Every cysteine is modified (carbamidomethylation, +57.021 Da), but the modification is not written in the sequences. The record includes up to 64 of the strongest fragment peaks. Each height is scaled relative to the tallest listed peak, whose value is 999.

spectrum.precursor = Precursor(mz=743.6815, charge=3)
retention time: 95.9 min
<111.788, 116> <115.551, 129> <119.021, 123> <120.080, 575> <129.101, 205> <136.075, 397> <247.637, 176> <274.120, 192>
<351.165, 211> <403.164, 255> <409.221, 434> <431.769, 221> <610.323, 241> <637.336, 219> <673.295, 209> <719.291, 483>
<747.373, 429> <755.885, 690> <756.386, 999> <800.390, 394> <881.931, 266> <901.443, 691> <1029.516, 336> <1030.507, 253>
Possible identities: {"CLECGVPPSSIQTYIDSFR": "90%"}
Precursor mass error: -0.7 ppm | Bonds covered: 8 of 18 | Source protein: aspartate--tRNA ligase (TGME49_202530, S8F9A0) | Organism: Toxoplasma gondii | Observed mass: 2228.023 Da
Identified fragments:
<111.788, 116>[unknown] <115.551, 129>[unknown] <119.021, 123>[unknown] <120.080, 575>[immonium F] <129.101, 205>[unknown] <136.075, 397>[immonium Y] <247.637, 176>[unknown] <274.120, 192>[b2]
<351.165, 211>[unknown] <403.164, 255>[b3] <409.221, 434>[y3] <431.769, 221>[unknown] <610.323, 241>[int PPSSIQ] <637.336, 219>[y5] <673.295, 209>[unknown] <719.291, 483>[b6]
<747.373, 429>[y13-NH3++] <755.885, 690>[y13++] <756.386, 999>[y13++ isotope] <800.390, 394>[y6] <881.931, 266>[unknown] <901.443, 691>[y7] <1029.516, 336>[y8] <1030.507, 253>[unknown]

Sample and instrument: The material is from Toxoplasma gondii ME49. Experimental condition: strain: ME49; extract: in-gel tryptic digest. Enzymatic digestion was performed using trypsin. The measurements were made on Orbitrap Eclipse.